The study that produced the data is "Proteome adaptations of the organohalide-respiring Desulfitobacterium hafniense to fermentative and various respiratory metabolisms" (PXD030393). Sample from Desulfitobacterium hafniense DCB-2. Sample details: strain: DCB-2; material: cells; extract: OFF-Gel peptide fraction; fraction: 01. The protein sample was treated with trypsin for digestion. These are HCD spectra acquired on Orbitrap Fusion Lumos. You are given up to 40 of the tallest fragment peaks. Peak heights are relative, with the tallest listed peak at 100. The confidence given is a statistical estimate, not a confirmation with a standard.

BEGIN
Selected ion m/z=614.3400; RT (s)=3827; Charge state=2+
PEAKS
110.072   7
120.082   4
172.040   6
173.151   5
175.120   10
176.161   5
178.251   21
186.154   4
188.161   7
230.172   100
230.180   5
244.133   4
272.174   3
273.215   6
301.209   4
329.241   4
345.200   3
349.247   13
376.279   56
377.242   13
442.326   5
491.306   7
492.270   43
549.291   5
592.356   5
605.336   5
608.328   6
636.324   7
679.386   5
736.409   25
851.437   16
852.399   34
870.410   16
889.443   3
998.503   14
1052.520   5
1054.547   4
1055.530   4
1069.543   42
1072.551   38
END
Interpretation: (tmt)-FDGSTDK(tmt) [99%]
Formula: C48[13C]8H88N10[15N]2O18; Precursor error: +8.6 ppm; Matched intensity: 60%; Bond coverage: 6 of 6; Order not fixed by the main ion series: none
Assigned peaks: {"376.279": "y1 +K(tmt)", "491.306": "y2 +D", "592.356": "y3 +T", "679.386": "y4 +S", "736.409": "y5 +G", "851.437": "y6 +D", "377.242": "b1 +(tmt)-F", "492.270": "b2 +D", "549.291": "b3 +G", "636.324": "b4 +S", "852.399": "b6 +TD", "349.247": "a1", "608.328": "a4", "605.336": "precursor-H2O 2+", "120.082": "Imm-F", "230.172": "intact tag"}